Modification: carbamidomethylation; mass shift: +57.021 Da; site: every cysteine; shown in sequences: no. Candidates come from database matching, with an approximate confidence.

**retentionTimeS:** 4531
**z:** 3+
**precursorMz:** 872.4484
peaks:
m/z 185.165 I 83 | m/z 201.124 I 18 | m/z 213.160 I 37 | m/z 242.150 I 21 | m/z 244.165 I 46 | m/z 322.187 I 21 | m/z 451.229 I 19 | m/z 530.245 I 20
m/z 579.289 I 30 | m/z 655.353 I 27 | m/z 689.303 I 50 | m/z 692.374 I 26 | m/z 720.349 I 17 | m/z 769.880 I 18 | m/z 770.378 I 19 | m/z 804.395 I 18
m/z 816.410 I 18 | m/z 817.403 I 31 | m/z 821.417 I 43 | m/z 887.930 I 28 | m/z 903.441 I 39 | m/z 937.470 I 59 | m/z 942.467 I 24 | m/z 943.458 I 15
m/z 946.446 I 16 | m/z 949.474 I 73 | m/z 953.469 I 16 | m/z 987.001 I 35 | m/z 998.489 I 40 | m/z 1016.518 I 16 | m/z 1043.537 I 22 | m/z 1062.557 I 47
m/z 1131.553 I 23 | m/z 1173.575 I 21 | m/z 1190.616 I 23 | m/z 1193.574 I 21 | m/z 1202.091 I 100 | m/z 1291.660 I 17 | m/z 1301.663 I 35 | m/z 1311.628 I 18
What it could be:
* LVSDDLVVNMIDKNLEKPECQR (confidence 0.90)
Modifications: only the fixed ones; Monoisotopic mass: 2614.3095 Da; Explained intensity: 46%; Backbone bonds with an ion: 10 of 21; Protein match: Adenylate kinase (100123971, A0A7M7GCY1); Measured neutral mass: 2614.323 Da
Labelled peaks: 185.165: a2, 213.160: b2, 530.245: b5, 689.303: y5, 770.378: b14-NH3^2, 817.403: y6, 887.930: y14^2, 937.470: y15^2, 946.446: y7, 987.001: y16^2, 1043.537: y17^2, 1173.575: y9, 1193.574: y20-NH3^2, 1202.091: y20^2, 1301.663: y10

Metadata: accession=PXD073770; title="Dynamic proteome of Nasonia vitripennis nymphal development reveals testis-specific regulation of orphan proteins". Sample source (organism): Nasonia vitripennis. The proteins had been digested by trypsin. Spectra were acquired on Q Exactive HF.